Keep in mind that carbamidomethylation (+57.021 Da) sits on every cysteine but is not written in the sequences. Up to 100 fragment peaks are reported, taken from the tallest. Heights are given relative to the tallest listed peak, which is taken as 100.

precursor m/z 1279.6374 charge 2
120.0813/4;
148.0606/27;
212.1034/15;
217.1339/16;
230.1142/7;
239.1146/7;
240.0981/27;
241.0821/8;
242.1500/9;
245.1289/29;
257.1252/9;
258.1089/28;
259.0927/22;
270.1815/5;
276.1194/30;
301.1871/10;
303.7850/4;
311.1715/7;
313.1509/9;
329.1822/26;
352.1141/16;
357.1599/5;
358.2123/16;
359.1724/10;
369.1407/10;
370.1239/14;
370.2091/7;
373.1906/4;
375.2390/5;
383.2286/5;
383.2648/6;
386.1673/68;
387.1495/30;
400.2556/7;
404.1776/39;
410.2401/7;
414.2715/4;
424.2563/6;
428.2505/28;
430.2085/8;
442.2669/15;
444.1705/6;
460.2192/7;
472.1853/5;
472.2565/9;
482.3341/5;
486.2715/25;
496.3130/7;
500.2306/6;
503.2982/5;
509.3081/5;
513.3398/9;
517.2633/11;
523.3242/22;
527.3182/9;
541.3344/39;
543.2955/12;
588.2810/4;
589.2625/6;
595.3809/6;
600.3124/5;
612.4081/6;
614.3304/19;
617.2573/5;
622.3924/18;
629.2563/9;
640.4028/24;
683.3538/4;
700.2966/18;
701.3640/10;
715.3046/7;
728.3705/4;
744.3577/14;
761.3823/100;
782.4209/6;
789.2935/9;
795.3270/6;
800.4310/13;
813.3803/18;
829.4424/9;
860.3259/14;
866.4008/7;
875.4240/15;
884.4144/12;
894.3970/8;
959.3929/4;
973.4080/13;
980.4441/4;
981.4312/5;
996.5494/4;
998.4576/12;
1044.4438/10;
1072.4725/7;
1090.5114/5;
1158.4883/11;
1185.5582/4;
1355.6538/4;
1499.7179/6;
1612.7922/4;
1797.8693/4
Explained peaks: 148.0606 (y1 +E), 276.1194 (y2 +Q), 404.1776 (y3 +Q), 517.2633 (y4 +I), 761.3823 (y6 +PF), 875.4240 (y7 +N), 230.1142 (b3 +GTA), 329.1822 (b4 +V), 428.2505 (b5 +V), 541.3344 (b6 +L), 640.4028 (b7 +V), 800.4310 (b8 +C), 996.5494 (b10 +PV), 1499.7179 (b15), 1612.7922 (b16 +I), 1797.8693 (b18 +AN), 258.1089 (y2-H2O), 259.0927 (y2-NH3), 386.1673 (y3-H2O), 387.1495 (y3-NH3), 500.2306 (y4-NH3), 744.3577 (y6-NH3), 212.1034 (b3-H2O), 311.1715 (b4-H2O), 410.2401 (b5-H2O), 523.3242 (b6-H2O), 622.3924 (b7-H2O), 782.4209 (b8-H2O), 301.1871 (a4), 400.2556 (a5), 513.3398 (a6), 612.4081 (a7), 217.1339 (internal-PF-CO), 242.1500 (internal-IQ), 245.1289 (internal-PF), 257.1252 (internal-QQ), 270.1815 (internal-AVV), 357.1599 (internal-VCP), 358.2123 (internal-PFI), 359.1724 (internal-NPF), 370.2091 (internal-IQQ), 373.1906 (internal-LVC), 383.2648 (internal-AVVL), 430.2085 (internal-ANPF), 472.1853 (internal-CPVD), 472.2565 (internal-VLVC), 486.2715 (internal-PFIQ), 614.3304 (internal-PFIQQ), 629.2563 (internal-PVDGME), 120.0813 (imm(F))
Possible sequences:
1. GTAVVLVCPVDGMEAIANPFIQQE - 99%
Modified residues: only the fixed ones; Elemental formula: C112H180N28O36S2; Calculated monoisotopic mass: 2557.2556 Da; Error: +1.8 ppm; Bonds covered: 15 of 23; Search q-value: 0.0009; Measured neutral mass: 2557.260 Da

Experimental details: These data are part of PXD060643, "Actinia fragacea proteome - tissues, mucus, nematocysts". Species: Actinia fragacea. Sample conditions: extract: SDT buffer protein extract, trypsin digest. Protein digestion was performed with trypsin. The instrument was Q Exactive HF, and the fragmentation method was HCD.